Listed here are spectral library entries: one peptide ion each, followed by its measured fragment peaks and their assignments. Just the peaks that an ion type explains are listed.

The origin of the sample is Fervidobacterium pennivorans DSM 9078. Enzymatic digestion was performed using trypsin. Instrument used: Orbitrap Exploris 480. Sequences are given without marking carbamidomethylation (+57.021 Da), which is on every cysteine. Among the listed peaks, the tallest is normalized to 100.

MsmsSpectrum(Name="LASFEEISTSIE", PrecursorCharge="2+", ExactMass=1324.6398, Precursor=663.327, mass_to_charge=[120.081, 130.050, 148.060, 157.134, 185.128, 243.134, 254.150, 261.145, 272.160, 330.167, 348.176, 364.147, 372.177, 389.200, 406.159, 493.189, 548.268, 659.301, 677.312, 772.381, 790.397, 859.418, 877.434], RelativeIntensity=[26, 29, 100, 26, 27, 7, 13, 38, 28, 5, 5, 10, 7, 5, 11, 11, 5, 14, 30, 8, 13, 6, 5], label=["F immonium", "y1-H2O", "y1", "a2", "b2", "y2-H2O", "b3-H2O", "y2", "b3", "y3-H2O", "y3", "internal SFE", "internal EEI", "internal ISTS", "internal FEE", "internal SFEE", "b5", "b6-H2O", "b6", "b7-H2O", "b7", "b8-H2O", "b8"])
Confidence: 99%

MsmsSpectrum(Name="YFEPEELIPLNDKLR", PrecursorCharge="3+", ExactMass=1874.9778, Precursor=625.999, mass_to_charge=[120.081, 136.075, 175.119, 183.149, 199.108, 199.180, 209.091, 211.143, 215.138, 227.102, 227.174, 241.081, 243.134, 249.123, 259.092, 277.117, 283.144, 311.138, 325.185, 338.131, 354.165, 356.144, 372.177, 374.173, 379.730, 416.298, 428.255, 440.181, 469.229, 479.608, 484.796, 485.184, 531.324, 568.305, 582.310, 628.341, 645.368, 718.907, 758.452, 774.418, 795.317, 837.491, 838.477, 855.503, 908.398, 968.585, 1081.668, 1210.712, 1339.750, 1340.749], RelativeIntensity=[23, 64, 8, 5, 6, 4, 3, 3, 1, 13, 2, 3, 3, 2, 7, 3, 47, 17, 1, 3, 2, 20, 4, 2, 1, 7, 18, 2, 24, 4, 3, 2, 2, 1, 5, 2, 8, 5, 4, 1, 3, 1, 6, 100, 2, 13, 6, 5, 2, 3], label=["F immonium", "Y immonium", "y1", "internal IP-CO", "internal EP-CO", "internal LI-CO", "internal EP-H2O", "internal IP", "internal EL-CO", "internal EP", "internal LI", "internal EE-H2O", "internal EL", "internal FE-CO", "internal EE", "internal FE", "a2", "b2", "internal PLN", "internal EPE-H2O", "internal EEL-H2O", "internal EPE", "internal EEL", "internal FEP", "y6^2", "y3", "y7^2", "b3", "internal PEEL", "y12^3", "y8^2", "internal EPEE", "y4", "internal PLNDK", "internal PEELI", "y5-NH3", "y5", "y12^2", "y6", "y13-H2O^2", "b6", "y7-H2O", "y7-NH3", "y7", "b7", "y8", "y9", "y10", "y11", "y11+i"])
Confidence: 99%